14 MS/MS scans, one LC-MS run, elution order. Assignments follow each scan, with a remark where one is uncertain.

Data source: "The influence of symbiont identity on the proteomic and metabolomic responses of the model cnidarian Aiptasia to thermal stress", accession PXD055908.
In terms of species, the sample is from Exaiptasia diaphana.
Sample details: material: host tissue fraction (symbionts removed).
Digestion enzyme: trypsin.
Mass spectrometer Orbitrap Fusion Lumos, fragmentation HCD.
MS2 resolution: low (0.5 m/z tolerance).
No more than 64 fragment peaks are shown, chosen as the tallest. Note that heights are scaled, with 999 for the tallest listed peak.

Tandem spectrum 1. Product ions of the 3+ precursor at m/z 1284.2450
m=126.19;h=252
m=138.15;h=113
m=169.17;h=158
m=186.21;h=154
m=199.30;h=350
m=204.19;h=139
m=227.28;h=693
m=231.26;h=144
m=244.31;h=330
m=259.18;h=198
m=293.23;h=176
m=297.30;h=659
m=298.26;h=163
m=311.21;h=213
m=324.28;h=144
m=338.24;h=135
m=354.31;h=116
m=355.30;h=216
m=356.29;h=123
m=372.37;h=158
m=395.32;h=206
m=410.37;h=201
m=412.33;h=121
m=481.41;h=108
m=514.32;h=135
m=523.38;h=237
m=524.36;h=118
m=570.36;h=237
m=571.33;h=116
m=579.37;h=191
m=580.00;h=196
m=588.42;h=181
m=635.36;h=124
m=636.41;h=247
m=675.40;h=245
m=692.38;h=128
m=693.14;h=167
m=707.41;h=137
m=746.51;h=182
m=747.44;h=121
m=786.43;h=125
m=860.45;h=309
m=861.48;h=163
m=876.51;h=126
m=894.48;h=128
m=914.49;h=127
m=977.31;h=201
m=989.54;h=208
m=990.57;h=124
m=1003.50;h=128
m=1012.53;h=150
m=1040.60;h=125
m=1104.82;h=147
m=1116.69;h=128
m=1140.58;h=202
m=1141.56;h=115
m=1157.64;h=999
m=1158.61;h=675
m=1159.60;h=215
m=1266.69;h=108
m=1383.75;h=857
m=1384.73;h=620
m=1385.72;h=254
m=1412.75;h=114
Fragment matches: 244.31 -> y2, 372.37 -> y3, 588.42 -> y5, 675.40 -> y6, 746.51 -> y7, 860.45 -> y8, 989.54 -> y9, 1157.64 -> y11, 579.37 -> y11^2, 1383.75 -> y13, 692.38 -> y13^2, 977.31 -> y19^2, 259.18 -> b2, 894.48 -> b8, 354.31 -> y3-H2O, 355.30 -> y3-NH3, 570.36 -> y5-H2O, 1140.58 -> y11-NH3, 635.36 -> b6-H2O, 876.51 -> b8-H2O, 231.26 -> a2, 338.24 -> b3-H2O or y6^2, 861.48 -> y8+i, 990.57 -> y9+i, 1141.56 -> y11-NH3+i, 1158.61 -> y11+i, 1384.73 -> y13+i
Match: EEPEPAQIATDQSKQDEPAASNEPEPAENASTDQPK selected as M+2
Estimated confidence: 85%
Competing matches: n/a

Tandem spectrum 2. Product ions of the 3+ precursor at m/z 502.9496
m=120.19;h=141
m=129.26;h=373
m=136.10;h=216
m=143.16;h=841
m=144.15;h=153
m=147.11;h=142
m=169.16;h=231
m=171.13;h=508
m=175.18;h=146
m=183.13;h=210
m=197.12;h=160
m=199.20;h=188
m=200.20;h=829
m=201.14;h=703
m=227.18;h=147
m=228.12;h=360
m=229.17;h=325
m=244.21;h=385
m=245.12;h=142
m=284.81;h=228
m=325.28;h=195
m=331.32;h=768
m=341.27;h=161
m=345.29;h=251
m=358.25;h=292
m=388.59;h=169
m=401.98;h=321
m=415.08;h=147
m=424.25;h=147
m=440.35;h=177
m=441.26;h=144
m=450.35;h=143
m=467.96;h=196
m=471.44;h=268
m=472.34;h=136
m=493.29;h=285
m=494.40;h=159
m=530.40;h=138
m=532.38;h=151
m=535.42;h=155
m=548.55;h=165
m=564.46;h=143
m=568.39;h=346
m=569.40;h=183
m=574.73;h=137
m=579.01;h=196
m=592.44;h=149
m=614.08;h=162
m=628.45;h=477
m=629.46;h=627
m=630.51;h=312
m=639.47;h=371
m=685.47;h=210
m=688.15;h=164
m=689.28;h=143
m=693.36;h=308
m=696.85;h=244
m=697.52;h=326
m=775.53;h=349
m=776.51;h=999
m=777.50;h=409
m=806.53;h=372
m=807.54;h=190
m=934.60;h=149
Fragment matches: 175.18 -> y1, 530.40 -> y4, 693.36 -> y5, 806.53 -> y6, 934.60 -> y7, 467.96 -> y7^2, 639.47 -> y10^2, 696.85 -> y11^2, 358.25 -> b3, 136.10 -> immonium Y, 807.54 -> y6+i
Match: LDETLKLYQLNR selected as M+1
Estimated confidence: 99%
Competing matches: n/a

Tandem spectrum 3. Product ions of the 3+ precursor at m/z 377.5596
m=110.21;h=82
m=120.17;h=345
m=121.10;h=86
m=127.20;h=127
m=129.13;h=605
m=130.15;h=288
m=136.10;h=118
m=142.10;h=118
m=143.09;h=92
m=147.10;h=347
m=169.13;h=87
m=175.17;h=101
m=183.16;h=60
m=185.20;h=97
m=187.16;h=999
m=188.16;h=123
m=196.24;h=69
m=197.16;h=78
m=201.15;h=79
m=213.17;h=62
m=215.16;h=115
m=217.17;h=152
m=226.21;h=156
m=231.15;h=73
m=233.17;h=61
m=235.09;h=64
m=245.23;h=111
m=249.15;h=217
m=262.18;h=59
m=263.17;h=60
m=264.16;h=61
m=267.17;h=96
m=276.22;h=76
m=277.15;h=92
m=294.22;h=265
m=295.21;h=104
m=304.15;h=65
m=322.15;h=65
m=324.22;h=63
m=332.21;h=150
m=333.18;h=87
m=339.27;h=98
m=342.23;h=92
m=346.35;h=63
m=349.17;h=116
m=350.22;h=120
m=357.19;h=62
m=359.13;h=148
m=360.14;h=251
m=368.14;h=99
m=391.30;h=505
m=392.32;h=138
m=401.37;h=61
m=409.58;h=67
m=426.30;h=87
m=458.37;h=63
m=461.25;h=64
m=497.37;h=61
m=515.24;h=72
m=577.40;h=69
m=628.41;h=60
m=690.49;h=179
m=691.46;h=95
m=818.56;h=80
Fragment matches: 147.10 -> y1, 294.22 -> y2, 391.30 -> y3, 196.24 -> y3^2, 577.40 -> y5, 690.49 -> y6, 458.37 -> y8^2, 339.27 -> y9^3, 215.16 -> b2, 129.13 -> y1-H2O, 276.22 -> y2-H2O, 197.16 -> b2-H2O, 187.16 -> a2, 277.15 -> b5^2 or y2-NH3, 120.17 -> immonium F, 392.32 -> y3+i, 691.46 -> y6+i
Match: DVPKLSVPFK selected as M+1
Estimated confidence: 99%
Competing matches: n/a

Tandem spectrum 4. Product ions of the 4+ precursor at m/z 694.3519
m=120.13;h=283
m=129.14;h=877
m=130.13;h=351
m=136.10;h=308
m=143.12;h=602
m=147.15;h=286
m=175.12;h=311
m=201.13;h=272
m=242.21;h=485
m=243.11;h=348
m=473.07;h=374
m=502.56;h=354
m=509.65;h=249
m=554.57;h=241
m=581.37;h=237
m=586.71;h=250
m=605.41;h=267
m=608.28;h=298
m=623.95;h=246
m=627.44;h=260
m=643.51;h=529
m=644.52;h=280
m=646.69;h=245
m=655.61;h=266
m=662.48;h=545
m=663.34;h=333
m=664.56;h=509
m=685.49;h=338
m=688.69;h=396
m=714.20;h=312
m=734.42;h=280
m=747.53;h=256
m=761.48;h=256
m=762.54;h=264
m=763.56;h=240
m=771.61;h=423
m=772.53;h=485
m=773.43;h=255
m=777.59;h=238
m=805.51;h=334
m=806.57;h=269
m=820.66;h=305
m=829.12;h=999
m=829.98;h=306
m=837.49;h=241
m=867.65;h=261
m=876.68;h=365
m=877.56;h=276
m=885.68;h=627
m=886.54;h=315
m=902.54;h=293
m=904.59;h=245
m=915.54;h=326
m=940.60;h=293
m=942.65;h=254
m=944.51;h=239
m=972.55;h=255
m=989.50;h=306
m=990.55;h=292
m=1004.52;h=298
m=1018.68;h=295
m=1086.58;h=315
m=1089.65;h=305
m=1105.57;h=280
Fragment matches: 175.12 -> y1, 605.41 -> y5, 734.42 -> y6, 972.55 -> y8, 1086.58 -> y9, 664.56 -> y11^2, 714.20 -> y12^2, 771.61 -> y13^2, 829.12 -> y14^2, 885.68 -> y15^2, 242.21 -> b2, 747.53 -> b6, 1004.52 -> b8, 761.48 -> b19^3, 655.61 -> y11-H2O^2, 762.54 -> y13-H2O^2, 940.60 -> y16-H2O^2, 120.13 -> immonium F
Match: LKDM[Oxidation]DQEQIDDVLKNHTEIVFAR selected as M+1
Estimated confidence: 99%
Competing matches: n/a

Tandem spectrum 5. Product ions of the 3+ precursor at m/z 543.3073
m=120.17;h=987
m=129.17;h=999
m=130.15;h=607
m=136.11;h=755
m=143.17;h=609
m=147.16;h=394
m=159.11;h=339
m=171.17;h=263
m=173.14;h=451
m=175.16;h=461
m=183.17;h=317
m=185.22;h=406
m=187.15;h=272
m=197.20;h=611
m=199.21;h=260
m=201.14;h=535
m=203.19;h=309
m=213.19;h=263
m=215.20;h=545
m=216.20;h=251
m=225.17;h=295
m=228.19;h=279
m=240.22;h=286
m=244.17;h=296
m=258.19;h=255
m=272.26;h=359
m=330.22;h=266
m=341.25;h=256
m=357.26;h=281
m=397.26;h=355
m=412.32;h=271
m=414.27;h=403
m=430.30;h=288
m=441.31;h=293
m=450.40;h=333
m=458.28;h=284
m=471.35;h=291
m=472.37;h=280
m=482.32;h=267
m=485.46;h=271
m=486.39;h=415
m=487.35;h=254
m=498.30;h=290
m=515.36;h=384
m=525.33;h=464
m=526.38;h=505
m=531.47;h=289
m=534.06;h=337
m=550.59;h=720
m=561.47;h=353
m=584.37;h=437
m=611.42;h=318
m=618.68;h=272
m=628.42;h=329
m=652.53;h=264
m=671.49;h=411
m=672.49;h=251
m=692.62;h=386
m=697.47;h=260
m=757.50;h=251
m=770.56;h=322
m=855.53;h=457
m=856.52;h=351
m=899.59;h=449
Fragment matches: 175.16 -> y1, 272.26 -> y2, 471.35 -> y4, 584.37 -> y5, 671.49 -> y6, 770.56 -> y7, 899.59 -> y8, 450.40 -> y8^2, 550.59 -> y10^2, 441.31 -> y8-H2O^2, 225.17 -> b2-H2O, 397.26 -> b4-H2O, 215.20 -> a2, 330.22 -> a3
Match: ELDGISIEVSLAKPR selected as M+1
Estimated confidence: 99%
Competing matches: n/a

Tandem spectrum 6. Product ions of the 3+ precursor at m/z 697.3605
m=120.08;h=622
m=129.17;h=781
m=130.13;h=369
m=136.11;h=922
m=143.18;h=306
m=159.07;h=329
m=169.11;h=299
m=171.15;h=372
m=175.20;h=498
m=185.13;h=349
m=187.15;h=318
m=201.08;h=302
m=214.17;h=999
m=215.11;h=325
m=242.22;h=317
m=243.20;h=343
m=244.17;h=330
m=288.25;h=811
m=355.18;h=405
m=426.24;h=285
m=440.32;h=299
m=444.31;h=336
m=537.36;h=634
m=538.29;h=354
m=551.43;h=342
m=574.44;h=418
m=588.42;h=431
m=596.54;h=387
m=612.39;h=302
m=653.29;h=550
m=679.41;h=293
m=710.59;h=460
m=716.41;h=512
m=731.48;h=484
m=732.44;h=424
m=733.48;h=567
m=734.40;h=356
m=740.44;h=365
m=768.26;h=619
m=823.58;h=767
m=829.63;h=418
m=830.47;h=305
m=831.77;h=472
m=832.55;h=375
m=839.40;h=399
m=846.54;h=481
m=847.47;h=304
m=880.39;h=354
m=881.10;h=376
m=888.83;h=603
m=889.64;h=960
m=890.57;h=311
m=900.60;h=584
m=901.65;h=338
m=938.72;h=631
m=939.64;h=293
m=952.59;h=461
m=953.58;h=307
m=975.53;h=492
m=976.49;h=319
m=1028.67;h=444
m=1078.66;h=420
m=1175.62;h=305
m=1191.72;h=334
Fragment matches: 175.20 -> y1, 288.25 -> y2, 588.42 -> y5, 716.41 -> y6, 829.63 -> y7, 900.60 -> y8, 1028.67 -> y9, 1191.72 -> y10, 596.54 -> y10^2, 710.59 -> y12^2, 768.26 -> y13^2, 938.72 -> y16^2, 214.17 -> b3, 537.36 -> b6-H2O, 136.11 -> immonium Y
Match: GGVVNQDDLYQALKNGEIR selected as M+1
Estimated confidence: 99%
Competing matches: n/a

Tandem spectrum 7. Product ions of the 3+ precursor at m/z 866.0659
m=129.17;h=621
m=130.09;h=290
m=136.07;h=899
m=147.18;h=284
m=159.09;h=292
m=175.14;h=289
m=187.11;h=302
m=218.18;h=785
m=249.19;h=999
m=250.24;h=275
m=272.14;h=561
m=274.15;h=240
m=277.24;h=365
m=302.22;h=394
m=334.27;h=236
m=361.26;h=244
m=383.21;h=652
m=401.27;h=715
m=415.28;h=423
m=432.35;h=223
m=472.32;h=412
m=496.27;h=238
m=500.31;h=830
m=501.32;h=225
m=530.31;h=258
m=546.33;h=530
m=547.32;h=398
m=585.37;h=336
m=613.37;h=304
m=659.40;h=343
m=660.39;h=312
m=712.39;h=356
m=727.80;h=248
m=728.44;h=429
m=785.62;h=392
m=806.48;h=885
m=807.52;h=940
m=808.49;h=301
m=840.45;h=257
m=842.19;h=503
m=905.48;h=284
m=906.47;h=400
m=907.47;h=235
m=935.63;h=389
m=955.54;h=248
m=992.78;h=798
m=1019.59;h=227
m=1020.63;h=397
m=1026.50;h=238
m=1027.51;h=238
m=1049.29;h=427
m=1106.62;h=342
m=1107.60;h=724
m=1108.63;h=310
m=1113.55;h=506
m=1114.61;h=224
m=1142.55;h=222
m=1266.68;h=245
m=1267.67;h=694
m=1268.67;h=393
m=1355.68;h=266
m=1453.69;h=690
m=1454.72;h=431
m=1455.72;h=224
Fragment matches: 147.18 -> y1, 218.18 -> y2, 496.27 -> y4, 712.39 -> y6, 840.45 -> y7, 955.54 -> y8, 1026.50 -> y9, 1113.55 -> y10, 727.80 -> y13^2, 785.62 -> y14^2, 842.19 -> y15^2, 992.78 -> y17^2, 1049.29 -> y18^2, 272.14 -> b2, 401.27 -> b3, 500.31 -> b4, 613.37 -> b5, 1142.55 -> b9, 129.17 -> y1-H2O, 383.21 -> b3-H2O, 1355.68 -> y12 or b11, 136.07 -> immonium Y, 159.09 -> immonium W, 501.32 -> b4+i
Match: C[Pyro-carbamidomethyl]KEVIDWLDVNQSADKSEYDAK
Estimated confidence: 75%
Competing matches: n/a

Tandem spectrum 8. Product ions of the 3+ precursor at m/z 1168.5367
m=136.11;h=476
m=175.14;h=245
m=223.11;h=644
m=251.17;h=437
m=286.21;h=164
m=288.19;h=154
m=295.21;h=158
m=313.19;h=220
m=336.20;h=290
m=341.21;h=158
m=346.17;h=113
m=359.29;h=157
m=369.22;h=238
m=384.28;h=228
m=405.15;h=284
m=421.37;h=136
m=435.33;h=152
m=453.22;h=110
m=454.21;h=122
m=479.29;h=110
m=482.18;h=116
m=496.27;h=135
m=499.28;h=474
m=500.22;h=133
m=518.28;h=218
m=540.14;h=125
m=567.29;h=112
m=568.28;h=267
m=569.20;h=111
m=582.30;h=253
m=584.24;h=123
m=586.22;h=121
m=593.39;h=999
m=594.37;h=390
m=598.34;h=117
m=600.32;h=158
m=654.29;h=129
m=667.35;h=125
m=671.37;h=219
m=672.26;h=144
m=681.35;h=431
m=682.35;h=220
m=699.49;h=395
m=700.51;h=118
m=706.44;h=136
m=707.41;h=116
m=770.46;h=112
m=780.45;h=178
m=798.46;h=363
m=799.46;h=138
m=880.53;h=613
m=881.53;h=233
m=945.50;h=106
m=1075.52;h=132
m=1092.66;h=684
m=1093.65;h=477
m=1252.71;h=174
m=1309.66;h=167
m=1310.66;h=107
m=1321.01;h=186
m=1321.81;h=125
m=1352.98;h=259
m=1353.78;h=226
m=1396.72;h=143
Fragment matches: 175.14 -> y1, 288.19 -> y2, 359.29 -> y3, 496.27 -> y4, 593.39 -> y5, 706.44 -> y6, 880.53 -> y8, 1092.66 -> y10, 1252.71 -> y11, 1309.66 -> y12, 1396.72 -> y13, 1352.98 -> y25^2, 251.17 -> b2, 479.29 -> b4, 798.46 -> b7, 346.17 -> b3-H2O, 518.28 -> b5-H2O, 681.35 -> b6-H2O, 780.45 -> b7-H2O, 223.11 -> a2, 336.20 -> a3, 671.37 -> a6, 770.46 -> a7, 136.11 -> immonium Y, 594.37 -> y5+i, 682.35 -> b6-H2O+i, 799.46 -> b7+i, 881.53 -> y8+i, 1093.65 -> y10+i, 1310.66 -> y12+i
Match: SYIDGYVPSQADTVVFESM[Oxidation]SGC[Carbamidomethyl]PDSSLPHALR selected as M+2
Estimated confidence: 90%
Competing matches: n/a

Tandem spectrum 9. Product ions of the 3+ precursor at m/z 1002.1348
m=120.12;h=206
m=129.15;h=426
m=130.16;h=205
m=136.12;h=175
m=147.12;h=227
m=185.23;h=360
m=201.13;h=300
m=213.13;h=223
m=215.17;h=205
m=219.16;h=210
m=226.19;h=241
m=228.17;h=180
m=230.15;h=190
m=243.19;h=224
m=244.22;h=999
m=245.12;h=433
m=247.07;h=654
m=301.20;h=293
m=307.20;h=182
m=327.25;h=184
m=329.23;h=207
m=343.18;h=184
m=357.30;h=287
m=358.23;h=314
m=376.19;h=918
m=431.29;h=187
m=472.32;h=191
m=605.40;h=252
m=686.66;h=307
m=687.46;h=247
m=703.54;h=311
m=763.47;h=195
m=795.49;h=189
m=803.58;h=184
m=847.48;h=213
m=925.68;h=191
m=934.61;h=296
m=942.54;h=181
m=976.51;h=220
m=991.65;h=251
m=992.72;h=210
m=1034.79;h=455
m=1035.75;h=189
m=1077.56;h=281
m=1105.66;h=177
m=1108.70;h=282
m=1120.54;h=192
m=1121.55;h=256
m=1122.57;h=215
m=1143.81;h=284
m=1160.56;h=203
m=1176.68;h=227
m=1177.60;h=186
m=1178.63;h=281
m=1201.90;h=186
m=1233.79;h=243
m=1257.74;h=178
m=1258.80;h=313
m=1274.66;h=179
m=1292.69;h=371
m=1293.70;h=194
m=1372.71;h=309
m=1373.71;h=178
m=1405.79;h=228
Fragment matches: 147.12 -> y1, 244.22 -> y2, 357.30 -> y3, 472.32 -> y4, 763.47 -> y6, 991.65 -> y8, 1176.68 -> y10, 803.58 -> y14^2, 934.61 -> y16^2, 1034.79 -> y18^2, 1143.81 -> y20^2, 247.07 -> b2, 376.19 -> b3, 129.15 -> y1-H2O, 226.19 -> y2-H2O, 1274.66 -> y11-NH3, 925.68 -> y16-H2O^2, 358.23 -> b3-H2O, 1257.74 -> b22-H2O^2, 219.16 -> a2, 120.12 -> immonium F, 136.12 -> immonium Y, 1177.60 -> y10+i
Match: MDEINDAFSLFDQEGDGKLDYKDIPK selected as M+1
Estimated confidence: 95%
Competing matches: n/a

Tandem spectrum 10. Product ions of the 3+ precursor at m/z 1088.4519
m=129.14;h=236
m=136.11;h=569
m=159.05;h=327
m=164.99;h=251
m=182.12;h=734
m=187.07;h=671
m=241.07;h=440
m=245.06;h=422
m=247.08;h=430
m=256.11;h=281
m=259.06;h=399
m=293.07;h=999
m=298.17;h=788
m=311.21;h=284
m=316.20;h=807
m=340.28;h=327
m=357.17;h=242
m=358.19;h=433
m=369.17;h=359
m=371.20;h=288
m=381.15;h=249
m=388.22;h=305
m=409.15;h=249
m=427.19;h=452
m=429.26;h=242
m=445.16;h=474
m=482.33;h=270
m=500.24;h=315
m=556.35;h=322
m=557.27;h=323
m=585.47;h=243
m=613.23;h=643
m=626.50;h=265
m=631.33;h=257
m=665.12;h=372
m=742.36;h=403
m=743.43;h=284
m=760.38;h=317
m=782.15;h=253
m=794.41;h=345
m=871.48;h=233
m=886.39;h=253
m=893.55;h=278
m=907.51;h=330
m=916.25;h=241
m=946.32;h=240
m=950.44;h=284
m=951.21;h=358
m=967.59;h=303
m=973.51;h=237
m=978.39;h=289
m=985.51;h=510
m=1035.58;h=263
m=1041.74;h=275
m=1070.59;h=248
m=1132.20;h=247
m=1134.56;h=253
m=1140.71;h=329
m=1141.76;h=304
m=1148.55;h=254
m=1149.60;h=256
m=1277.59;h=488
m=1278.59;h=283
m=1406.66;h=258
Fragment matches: 182.12 -> y1, 311.21 -> y2, 245.06 -> b2, 358.19 -> b3, 429.26 -> b4, 500.24 -> b5, 613.23 -> b6, 742.36 -> b7, 985.51 -> b9, 1148.55 -> b10, 1277.59 -> b11, 1406.66 -> b12, 782.15 -> b14^2, 136.11 -> immonium Y, 1278.59 -> b11+i
Match: EDLAALEKDYEEVGVDSAEEEGEEEGEEY selected as M+1
Estimated confidence: 99%
Competing matches: n/a

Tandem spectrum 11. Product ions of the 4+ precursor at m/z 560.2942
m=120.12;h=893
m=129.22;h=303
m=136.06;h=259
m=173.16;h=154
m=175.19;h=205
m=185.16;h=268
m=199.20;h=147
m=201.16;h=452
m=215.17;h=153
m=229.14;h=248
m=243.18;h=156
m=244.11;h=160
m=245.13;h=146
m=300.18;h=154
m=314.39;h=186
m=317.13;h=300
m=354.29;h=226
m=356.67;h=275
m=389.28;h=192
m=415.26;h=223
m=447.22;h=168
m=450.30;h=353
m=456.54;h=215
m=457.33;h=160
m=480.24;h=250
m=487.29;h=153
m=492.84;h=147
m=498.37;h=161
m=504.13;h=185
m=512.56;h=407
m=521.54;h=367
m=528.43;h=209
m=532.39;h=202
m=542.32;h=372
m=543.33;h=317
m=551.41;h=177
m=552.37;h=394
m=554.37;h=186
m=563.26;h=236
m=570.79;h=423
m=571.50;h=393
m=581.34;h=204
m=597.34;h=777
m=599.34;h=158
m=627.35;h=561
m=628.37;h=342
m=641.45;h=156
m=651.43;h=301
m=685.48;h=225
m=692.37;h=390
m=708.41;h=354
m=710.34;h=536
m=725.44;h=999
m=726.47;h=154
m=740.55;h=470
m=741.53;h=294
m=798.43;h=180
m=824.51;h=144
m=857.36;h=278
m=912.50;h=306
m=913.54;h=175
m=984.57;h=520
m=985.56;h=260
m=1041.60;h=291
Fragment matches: 244.11 -> y2, 415.26 -> y4, 552.37 -> y5, 651.43 -> y6, 798.43 -> y7, 912.50 -> y8, 1041.60 -> y9, 521.54 -> y9^2, 570.79 -> y10^2, 498.37 -> b4, 314.39 -> b5^2, 740.55 -> b6, 984.57 -> b8, 492.84 -> b8^2, 129.22 -> y1-H2O, 185.16 -> b3^2 or a2, 627.35 -> y11^2 or b5, 120.12 -> immonium F, 741.53 -> b6+i, 913.54 -> y8+i, 985.56 -> b8+i
Match: VLREELEDIVENFVHNGPK selected as M+1
Estimated confidence: 99%
Competing matches: n/a

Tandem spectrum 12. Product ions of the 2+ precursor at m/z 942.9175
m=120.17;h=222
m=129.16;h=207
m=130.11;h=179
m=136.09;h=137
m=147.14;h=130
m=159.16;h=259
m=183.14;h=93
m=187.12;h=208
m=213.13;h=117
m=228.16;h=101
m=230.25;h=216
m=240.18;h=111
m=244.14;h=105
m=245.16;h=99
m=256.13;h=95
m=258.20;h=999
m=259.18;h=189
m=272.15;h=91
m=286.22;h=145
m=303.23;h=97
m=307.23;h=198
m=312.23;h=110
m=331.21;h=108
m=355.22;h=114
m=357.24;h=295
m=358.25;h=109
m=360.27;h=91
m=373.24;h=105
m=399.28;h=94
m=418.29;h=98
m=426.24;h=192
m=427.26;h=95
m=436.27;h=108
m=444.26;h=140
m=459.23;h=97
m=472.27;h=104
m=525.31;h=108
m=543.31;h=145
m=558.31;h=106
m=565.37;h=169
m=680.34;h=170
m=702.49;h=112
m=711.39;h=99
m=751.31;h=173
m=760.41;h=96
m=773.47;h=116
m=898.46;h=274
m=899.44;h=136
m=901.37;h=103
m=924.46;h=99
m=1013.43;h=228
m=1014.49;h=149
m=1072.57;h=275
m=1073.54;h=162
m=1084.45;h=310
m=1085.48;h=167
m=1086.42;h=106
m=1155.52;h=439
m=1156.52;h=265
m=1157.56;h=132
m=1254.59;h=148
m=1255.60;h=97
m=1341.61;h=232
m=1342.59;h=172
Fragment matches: 147.14 -> y1, 307.23 -> y2, 436.27 -> y3, 565.37 -> y4, 680.34 -> y5, 751.31 -> y6, 898.46 -> y7, 1013.43 -> y8, 1084.45 -> y9, 1155.52 -> y10, 1254.59 -> y11, 1341.61 -> y12, 258.20 -> b2, 357.24 -> b3, 543.31 -> b4, 129.16 -> y1-H2O, 240.18 -> b2-H2O, 525.31 -> b4-H2O, 711.39 -> b6-H2O, 230.25 -> a2, 120.17 -> immonium F, 159.16 -> immonium W, 899.44 -> y7+i, 1014.49 -> y8+i, 1085.48 -> y9+i, 1156.52 -> y10+i, 1255.60 -> y11+i, 1342.59 -> y12+i
Match: AWVWSVAADFADEEC[Carbamidomethyl]K selected as M+1
Estimated confidence: 99%
Competing matches: n/a

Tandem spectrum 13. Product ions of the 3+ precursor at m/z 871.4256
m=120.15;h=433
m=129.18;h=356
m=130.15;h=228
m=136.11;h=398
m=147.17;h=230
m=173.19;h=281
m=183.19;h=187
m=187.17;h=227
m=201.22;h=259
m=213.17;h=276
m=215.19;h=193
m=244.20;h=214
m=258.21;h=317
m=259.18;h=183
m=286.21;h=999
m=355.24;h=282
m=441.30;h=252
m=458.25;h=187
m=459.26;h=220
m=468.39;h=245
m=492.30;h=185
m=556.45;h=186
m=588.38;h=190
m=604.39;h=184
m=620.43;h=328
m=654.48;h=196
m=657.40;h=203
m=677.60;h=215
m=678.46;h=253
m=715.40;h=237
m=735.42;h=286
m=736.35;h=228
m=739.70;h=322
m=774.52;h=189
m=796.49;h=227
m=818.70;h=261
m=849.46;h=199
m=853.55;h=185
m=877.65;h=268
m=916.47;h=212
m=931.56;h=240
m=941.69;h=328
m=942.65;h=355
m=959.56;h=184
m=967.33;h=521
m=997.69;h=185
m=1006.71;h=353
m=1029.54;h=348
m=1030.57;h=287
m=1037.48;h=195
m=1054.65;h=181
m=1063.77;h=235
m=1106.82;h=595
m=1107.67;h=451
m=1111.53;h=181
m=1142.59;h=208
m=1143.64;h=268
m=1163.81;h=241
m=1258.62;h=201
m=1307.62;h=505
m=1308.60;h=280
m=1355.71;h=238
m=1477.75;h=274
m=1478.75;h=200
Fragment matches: 147.17 -> y1, 492.30 -> y4, 620.43 -> y5, 735.42 -> y6, 1307.62 -> y12, 654.48 -> y12^2, 1477.75 -> y14, 739.70 -> y14^2, 877.65 -> y16^2, 941.69 -> y17^2, 1006.71 -> y18^2, 1106.82 -> y20^2, 173.19 -> b2, 286.21 -> b3, 129.18 -> y1-H2O, 244.20 -> y2-H2O, 959.56 -> y8-H2O, 997.69 -> y18-H2O^2, 258.21 -> a3, 468.39 -> b5-H2O or y13-H2O^3, 136.11 -> immonium Y, 1308.60 -> y12+i, 1478.75 -> y14+i
Match: DGLISIEEYLGLGGSEEIDKETDK selected as M+2
Estimated confidence: 99%
Competing matches: n/a

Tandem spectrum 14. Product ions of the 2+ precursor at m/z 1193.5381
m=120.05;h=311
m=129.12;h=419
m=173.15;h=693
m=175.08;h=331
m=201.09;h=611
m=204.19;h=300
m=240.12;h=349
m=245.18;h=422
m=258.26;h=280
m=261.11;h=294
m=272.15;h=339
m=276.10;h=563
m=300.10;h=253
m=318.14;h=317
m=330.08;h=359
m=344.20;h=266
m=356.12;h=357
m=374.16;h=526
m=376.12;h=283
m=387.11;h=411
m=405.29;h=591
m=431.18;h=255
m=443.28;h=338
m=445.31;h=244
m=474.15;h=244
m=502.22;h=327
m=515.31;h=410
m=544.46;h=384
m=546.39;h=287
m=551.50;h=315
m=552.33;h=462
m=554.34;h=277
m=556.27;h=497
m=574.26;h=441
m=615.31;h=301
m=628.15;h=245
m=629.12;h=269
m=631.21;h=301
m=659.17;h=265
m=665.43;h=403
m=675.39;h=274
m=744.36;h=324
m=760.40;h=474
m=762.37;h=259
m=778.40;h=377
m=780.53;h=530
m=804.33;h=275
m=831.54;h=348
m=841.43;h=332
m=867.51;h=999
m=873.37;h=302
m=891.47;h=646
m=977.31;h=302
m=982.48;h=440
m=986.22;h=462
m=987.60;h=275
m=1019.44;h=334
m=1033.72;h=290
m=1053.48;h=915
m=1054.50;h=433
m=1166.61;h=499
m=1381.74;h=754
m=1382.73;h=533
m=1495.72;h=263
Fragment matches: 276.10 -> y2, 405.29 -> y3, 552.33 -> y4, 665.43 -> y5, 780.53 -> y6, 867.51 -> y7, 982.48 -> y8, 1053.48 -> y9, 1166.61 -> y10, 1381.74 -> y12, 201.09 -> b2, 330.08 -> b3, 445.31 -> b4, 574.26 -> b5, 762.37 -> b7, 891.47 -> b8, 258.26 -> y2-H2O, 556.27 -> b5-H2O, 744.36 -> b7-H2O, 873.37 -> b8-H2O, 173.15 -> a2, 546.39 -> a5, 120.05 -> immonium F, 1054.50 -> y9+i, 1382.73 -> y12+i
Match: SIEDEMGEISQIADSDLFEKE selected as M+1
Estimated confidence: 99%
Competing matches: n/a